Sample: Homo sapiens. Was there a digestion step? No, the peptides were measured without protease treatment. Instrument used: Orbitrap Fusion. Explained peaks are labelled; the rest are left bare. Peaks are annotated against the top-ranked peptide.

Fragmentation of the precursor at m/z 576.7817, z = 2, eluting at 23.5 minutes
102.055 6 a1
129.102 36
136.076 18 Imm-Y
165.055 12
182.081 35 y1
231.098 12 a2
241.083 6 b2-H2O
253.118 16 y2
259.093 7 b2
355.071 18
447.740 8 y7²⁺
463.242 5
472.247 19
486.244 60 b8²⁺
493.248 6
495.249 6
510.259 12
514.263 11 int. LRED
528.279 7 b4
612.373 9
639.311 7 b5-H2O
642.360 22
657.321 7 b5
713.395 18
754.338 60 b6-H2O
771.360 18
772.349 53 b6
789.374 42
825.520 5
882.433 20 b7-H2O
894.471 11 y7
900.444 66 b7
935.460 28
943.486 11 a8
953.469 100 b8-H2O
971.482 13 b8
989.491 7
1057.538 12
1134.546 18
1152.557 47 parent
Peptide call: EELREDKAY, very strong
Elemental formula: C49H77N13O19
Share of listed intensity explained: 66%
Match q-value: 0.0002
Protein match: Afadin (AFDN, P55196)
Protein positions: 1277-1285
Species: Homo sapiens
Precursor neutral mass: 1151.549 Da
Order taken from the database: L3-R4